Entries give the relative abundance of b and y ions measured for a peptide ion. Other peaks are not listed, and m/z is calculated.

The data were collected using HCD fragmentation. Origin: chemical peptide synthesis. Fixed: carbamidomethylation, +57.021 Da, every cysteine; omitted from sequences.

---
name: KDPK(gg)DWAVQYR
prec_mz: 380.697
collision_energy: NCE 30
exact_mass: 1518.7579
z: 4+
m_z: [175.119, 233.624, 244.129, 283.158, 292.164, 319.159, 338.182, 341.182, 349.677, 442.717, 466.241, 469.230, 478.235, 565.309, 636.346, 698.347, 884.426, 955.463]
relInt: [27, 2, 17, 2, 2, 1, 40, 5, 3, 4, 100, 3, 8, 35, 7, 7, 3, 4]
label: ["y1", "y3++", "b2", "y4++", "b4++", "b7+++", "y2", "b3", "b5++", "b6++", "y3", "y7++", "b7++", "y4", "y5", "b5", "b6", "b7"]

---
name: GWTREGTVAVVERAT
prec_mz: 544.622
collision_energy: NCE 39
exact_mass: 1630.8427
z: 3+
m_z: [120.066, 191.103, 244.108, 288.161, 347.204, 394.688, 444.222, 476.246, 501.257, 575.315, 630.299, 644.354, 674.383, 687.321, 694.878, 721.381, 745.420, 788.369, 844.489, 887.437, 958.474, 1057.542]
relInt: [4, 2, 10, 3, 17, 1, 3, 48, 7, 100, 3, 6, 51, 4, 12, 1, 41, 30, 3, 19, 21, 3]
label: ["y1", "y2", "b2", "y5++", "y3", "b7++", "b8++", "y4", "b4", "y5", "b5", "y12++", "y6", "b6", "y13++", "b13++", "y7", "b7", "y8", "b8", "b9", "b10"]

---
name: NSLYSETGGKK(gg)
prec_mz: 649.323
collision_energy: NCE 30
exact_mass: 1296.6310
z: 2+
m_z: [202.082, 315.166, 389.251, 446.272, 478.230, 492.243, 503.294, 548.785, 592.301, 604.341, 733.384, 820.416, 983.479, 1096.563, 1183.595]
relInt: [34, 53, 5, 6, 5, 5, 17, 4, 5, 26, 20, 90, 100, 21, 2]
label: ["b2", "b3", "y2", "y3", "b4", "y8++", "y4", "y9++", "y10++", "y5", "y6", "y7", "y8", "y9", "y10"]

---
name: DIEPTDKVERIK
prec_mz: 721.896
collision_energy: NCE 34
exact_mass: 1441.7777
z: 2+
m_z: [147.113, 229.118, 260.197, 358.161, 416.298, 494.793, 543.319, 545.341, 592.301, 607.841, 644.409, 772.504, 887.531, 988.579, 1085.631, 1214.674]
relInt: [20, 39, 4, 6, 8, 5, 100, 14, 9, 14, 19, 20, 13, 11, 74, 8]
label: ["y1", "b2", "y2", "b3", "y3", "y8++", "y9++", "y4", "b10++", "y10++", "y5", "y6", "y7", "y8", "y9", "y10"]

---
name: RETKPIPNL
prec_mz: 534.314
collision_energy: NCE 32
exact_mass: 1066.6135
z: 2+
m_z: [246.145, 306.677, 343.198, 363.219, 387.199, 411.745, 468.767, 515.294, 553.334, 612.346, 725.430]
relInt: [13, 7, 79, 8, 1, 8, 5, 13, 1, 4, 100]
label: ["y2", "b5++", "y3", "b6++", "b3", "b7++", "b8++", "b4", "y5", "b5", "b6"]